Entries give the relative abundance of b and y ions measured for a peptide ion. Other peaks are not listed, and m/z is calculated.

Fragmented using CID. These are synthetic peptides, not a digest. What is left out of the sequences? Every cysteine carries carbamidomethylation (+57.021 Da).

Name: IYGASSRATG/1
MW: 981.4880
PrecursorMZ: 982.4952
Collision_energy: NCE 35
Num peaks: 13
334.176 5 b3
404.225 5 y4
405.213 5 b4
491.257 8 y5
492.245 5 b5
578.289 8 y6
579.277 1 b6
649.326 10 y7
706.348 14 y8
735.378 100 b7
806.416 17 b8
869.411 7 y9
907.463 31 b9

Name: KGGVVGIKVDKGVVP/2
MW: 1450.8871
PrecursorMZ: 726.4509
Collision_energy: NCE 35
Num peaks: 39
215.139 1 y2
243.145 1 b3
306.197 1 b7(2+)
314.207 1 y3
342.214 1 b4
357.213 1 y7(2+)
370.245 1 b8(2+)
371.229 1 y4
421.261 1 y8(2+)
441.282 2 b5
477.293 1 b10(2+)
477.803 1 y9(2+)
498.303 1 b6
499.324 2 y5
506.314 1 y10(2+)
541.340 2 b11(2+)
569.851 1 b12(2+)
605.382 1 y12(2+)
611.388 4 b7
614.351 1 y6
619.385 9 b13(2+)
633.893 1 y13(2+)
662.403 3 y14(2+)
668.919 100 b14(2+)
713.419 1 y7
739.482 1 b8
838.551 1 b9
841.514 1 y8
953.578 2 b10
954.598 1 y9
1011.620 1 y10
1081.673 1 b11
1110.688 1 y11
1138.694 1 b12
1209.757 1 y12
1237.763 1 b13
1266.778 1 y13
1323.799 1 y14
1336.831 1 b14

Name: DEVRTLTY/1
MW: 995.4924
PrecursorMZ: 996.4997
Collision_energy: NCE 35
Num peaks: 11
283.129 1 y2
344.145 1 b3
396.213 1 y3
497.261 1 y4
500.246 5 b4
601.294 2 b5
653.362 2 y5
714.378 3 b6
752.430 100 y6
815.426 17 b7
881.473 59 y7

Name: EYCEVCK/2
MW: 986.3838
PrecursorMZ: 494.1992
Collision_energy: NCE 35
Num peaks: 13
147.113 3 y1
268.131 1 y4(2+)
293.113 2 b2
307.143 100 y2
348.146 17 y5(2+)
406.212 36 y3
429.678 1 y6(2+)
535.254 28 y4
582.186 2 b4
681.255 3 b5
695.285 16 y5
841.286 4 b6
858.348 1 y6

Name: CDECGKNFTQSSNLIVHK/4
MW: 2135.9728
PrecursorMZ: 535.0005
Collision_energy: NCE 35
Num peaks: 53
166.113 1 y4(3+)
241.822 1 y6(3+)
248.666 8 y4(2+)
276.065 17 b2
284.172 14 y2
299.843 3 y8(3+)
305.208 9 y5(2+)
342.529 2 y9(3+)
362.229 20 y6(2+)
375.631 11 b6(2+)
376.212 11 y10(3+)
383.240 59 y3
405.107 20 b3
405.745 21 y7(2+)
432.652 8 b7(2+)
449.261 27 y8(2+)
463.249 9 y12(3+)
496.324 100 y4
505.947 20 y13(3+)
506.187 20 b8(2+)
513.291 52 y9(2+)
524.955 21 y14(3+)
556.710 17 b9(2+)
563.814 58 y10(2+)
565.138 27 b4
578.298 44 y15(3+)
609.408 54 y5
620.740 49 b10(2+)
621.312 49 y16(3+)
622.160 57 b5
637.349 28 y11(2+)
659.655 46 y17(3+)
664.256 49 b11(2+)
664.296 49 b17(3+)
694.370 39 y12(2+)
707.772 29 b12(2+)
723.451 51 y6
750.255 15 b6
758.418 4 y13(2+)
764.793 33 b13(2+)
810.483 20 y7
821.335 24 b14(2+)
864.297 3 b7
897.515 24 y8
927.411 4 b16(2+)
931.465 1 y16(2+)
995.941 1 b17(2+)
1011.366 4 b8
1025.574 2 y9
1112.414 4 b9
1126.621 1 y10
1240.472 2 b10
1327.504 1 b11

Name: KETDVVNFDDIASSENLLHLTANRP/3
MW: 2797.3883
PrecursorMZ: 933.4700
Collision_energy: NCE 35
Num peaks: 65
272.172 1 y2
279.653 1 y5(2+)
287.148 1 b5(2+)
359.193 4 b3
386.215 6 y3
393.703 2 b7(2+)
404.725 8 y7(2+)
457.252 16 y4
461.267 5 y8(2+)
467.237 2 b8(2+)
474.219 14 b4
517.809 3 y9(2+)
558.299 45 y5
573.288 17 b5
574.830 11 y10(2+)
582.264 2 b10(2+)
638.806 2 b11(2+)
639.352 4 y11(2+)
671.383 46 y6
672.356 37 b6
674.325 5 b12(2+)
682.868 6 y12(2+)
717.841 3 b13(2+)
726.384 9 y13(2+)
761.902 10 y14(2+)
786.399 14 b7
808.442 74 y7
818.444 36 y15(2+)
825.878 6 b15(2+)
875.958 33 y16(2+)
882.900 12 b16(2+)
921.526 48 y8
939.442 3 b17(2+)
995.984 1 b18(2+)
1007.005 39 y18(2+)
1034.611 12 y9
1048.495 14 b9
1064.027 100 y19(2+)
1064.513 100 b19(2+)
1113.561 92 y20(2+)
1121.055 27 b20(2+)
1148.653 15 y10
1163.095 29 y21(2+)
1163.521 78 b10
1171.579 16 b21(2+)
1207.098 8 b22(2+)
1220.609 18 y22(2+)
1264.119 7 b23(2+)
1271.133 59 y23(2+)
1276.606 8 b11
1277.696 13 y11
1335.654 46 y24(2+)
1347.643 10 b12
1364.728 6 y12
1434.675 3 b13
1451.760 7 y13
1521.707 2 b14
1522.797 8 y14
1635.881 2 y15
1650.749 3 b15
1750.908 2 y16
1764.792 1 b16
1865.935 1 y17
1877.876 1 b17
1990.960 5 b18

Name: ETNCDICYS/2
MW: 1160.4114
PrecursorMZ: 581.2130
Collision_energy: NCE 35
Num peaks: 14
231.098 1 b2
269.113 17 y2
345.140 1 b3
429.144 90 y3
505.171 5 b4
542.228 9 y4
620.198 6 b5
657.255 5 y5
733.282 100 b6
817.286 2 y6
893.313 54 b7
931.328 1 y7
1032.376 1 y8
1056.376 11 b8

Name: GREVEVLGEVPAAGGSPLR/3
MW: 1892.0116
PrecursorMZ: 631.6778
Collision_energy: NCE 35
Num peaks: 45
175.119 1 y1
193.132 1 y3(2+)
214.130 1 b2
286.145 1 b5(2+)
288.203 1 y2
329.188 1 y7(2+)
343.172 1 b3
364.706 1 y8(2+)
385.256 8 y3
392.222 1 b7(2+)
413.233 64 y9(2+)
442.241 1 b4
462.767 7 y10(2+)
472.288 5 y4
485.254 26 b9(2+)
527.288 2 y11(2+)
529.309 14 y5
534.788 78 b10(2+)
555.799 3 y12(2+)
571.283 1 b5
583.314 5 b11(2+)
586.331 39 y6
612.341 5 y13(2+)
654.351 62 b13(2+)
657.368 13 y7
661.875 1 y14(2+)
670.352 3 b6
682.862 26 b14(2+)
711.373 11 b15(2+)
728.405 4 y8
775.930 1 y16(2+)
783.436 5 b7
803.415 1 b17(2+)
825.458 100 y9
840.452 2 y17(2+)
840.457 2 b8
859.957 3 b18(2+)
924.526 3 y10
969.500 17 b9
1053.569 1 y11
1068.568 32 b10
1110.590 1 y12
1165.621 1 b11
1223.674 1 y13
1236.658 1 b12